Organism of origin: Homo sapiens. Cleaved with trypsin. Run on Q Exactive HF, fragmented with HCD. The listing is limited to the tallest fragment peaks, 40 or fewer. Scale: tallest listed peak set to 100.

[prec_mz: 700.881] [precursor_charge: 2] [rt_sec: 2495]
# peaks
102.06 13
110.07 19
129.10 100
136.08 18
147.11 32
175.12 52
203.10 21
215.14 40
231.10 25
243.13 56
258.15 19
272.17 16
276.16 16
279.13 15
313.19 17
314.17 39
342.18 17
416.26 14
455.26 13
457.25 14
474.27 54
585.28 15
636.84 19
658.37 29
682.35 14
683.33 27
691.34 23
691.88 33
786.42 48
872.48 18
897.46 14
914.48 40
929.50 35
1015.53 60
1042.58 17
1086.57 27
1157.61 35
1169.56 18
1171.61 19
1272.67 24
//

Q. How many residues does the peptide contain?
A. 12 residues.

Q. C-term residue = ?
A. Lysine, written K.

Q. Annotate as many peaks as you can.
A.
y(1): 147.11
y(2): 276.16
y(7): 872.48
y(8): 929.50
y(9): 1042.58
y(10): 1171.61
y(11): 1272.67
y(11)^2: 636.84
y(1)-H2O: 129.10
y(2)-H2O: 258.15
precursor-H2O^2: 691.88
immonium E: 102.06

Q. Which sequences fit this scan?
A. KTELGPLKEEEK (good)